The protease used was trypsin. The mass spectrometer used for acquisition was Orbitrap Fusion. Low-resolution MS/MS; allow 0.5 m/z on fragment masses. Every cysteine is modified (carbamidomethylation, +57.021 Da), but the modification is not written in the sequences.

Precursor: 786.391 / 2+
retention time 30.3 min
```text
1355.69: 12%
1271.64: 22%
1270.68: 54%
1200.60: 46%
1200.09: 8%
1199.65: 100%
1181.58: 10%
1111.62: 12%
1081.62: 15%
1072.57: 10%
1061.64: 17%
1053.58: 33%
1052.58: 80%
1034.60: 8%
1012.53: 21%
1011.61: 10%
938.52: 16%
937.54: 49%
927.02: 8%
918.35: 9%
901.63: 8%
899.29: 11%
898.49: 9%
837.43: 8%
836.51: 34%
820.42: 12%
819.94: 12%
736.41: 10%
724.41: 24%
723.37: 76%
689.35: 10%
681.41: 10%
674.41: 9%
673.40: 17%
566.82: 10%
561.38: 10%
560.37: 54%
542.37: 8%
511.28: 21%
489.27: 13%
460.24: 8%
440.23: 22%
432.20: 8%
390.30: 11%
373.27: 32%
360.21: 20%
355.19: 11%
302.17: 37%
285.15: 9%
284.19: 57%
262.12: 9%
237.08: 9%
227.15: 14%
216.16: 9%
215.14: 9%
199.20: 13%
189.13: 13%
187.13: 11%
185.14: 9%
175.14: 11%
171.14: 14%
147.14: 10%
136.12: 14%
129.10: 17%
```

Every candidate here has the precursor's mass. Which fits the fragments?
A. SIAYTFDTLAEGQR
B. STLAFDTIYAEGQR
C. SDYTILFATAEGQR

Best fit: B
Looking at matched b and y ions, we get 7 for A, 15 for B and 6 for C.

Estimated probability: 0.99
Ion assignments: 1199.65: y(10), 1052.58: y(9), 723.37: y(6), 284.19: b(3)-18, 560.37: y(5), 1270.68: y(11), 937.54: y(8), 302.17: b(3), 836.51: y(7), 1053.58: y(9) isotope, 373.27: b(4), 724.41: y(6) isotope, 1271.64: y(11) isotope, 1012.53: b(9), 360.21: y(3), 938.52: y(8) isotope, 171.14: b(2)-18, 136.12: Y immonium, 189.13: b(2), 489.27: y(4), 175.14: y(1), 355.19: b(4)-18, 561.38: y(5) isotope, 1181.58: y(10)-18, 736.41: b(7), 837.43: y(7) isotope, 1034.60: y(9)-18, 542.37: y(5)-18